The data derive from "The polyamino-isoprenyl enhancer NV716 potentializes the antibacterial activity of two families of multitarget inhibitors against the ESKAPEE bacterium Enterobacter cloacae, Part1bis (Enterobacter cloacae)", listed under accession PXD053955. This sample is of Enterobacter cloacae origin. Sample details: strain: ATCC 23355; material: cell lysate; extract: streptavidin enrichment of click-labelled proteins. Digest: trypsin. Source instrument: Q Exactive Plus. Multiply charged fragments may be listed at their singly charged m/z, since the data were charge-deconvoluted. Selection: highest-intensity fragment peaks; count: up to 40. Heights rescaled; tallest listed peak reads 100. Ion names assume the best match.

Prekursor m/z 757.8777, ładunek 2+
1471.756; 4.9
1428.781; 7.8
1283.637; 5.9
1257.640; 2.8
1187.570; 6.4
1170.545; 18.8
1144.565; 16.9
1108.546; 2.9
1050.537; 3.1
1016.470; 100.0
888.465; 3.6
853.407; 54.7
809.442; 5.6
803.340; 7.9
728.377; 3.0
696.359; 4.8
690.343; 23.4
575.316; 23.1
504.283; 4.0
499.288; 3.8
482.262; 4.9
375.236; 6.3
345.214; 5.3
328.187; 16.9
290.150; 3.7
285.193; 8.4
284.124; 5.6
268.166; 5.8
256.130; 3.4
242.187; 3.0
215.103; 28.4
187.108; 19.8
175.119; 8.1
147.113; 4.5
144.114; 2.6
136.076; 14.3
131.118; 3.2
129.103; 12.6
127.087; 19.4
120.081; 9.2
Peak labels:
| m/z | ion |
|---|---|
| 1016.470 | y8 |
| 853.407 | y7 |
| 215.103 | b2 |
| 690.343 | y6 |
| 575.316 | y5 |
| 187.108 | a2 |
| 1170.545 | y9-17 |
| 328.187 | b3 |
| 136.076 | Y immonium |
| 285.193 | int LK(+43.01) |
| 175.119 | y1 |
| 1187.570 | y9 |
| 375.236 | y3 |
| 1283.637 | y10-17 |
| 482.262 | b4-17 |
| 504.283 | y4 |
| 499.288 | b4 |
Peptide candidates: {"DVLK(+43.01)YYDAETVR": 0.90}
Modified residues: carbamylation on K4
Chemical formula: C67H103N17O23
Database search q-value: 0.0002
Measured neutral mass: 1513.741 Da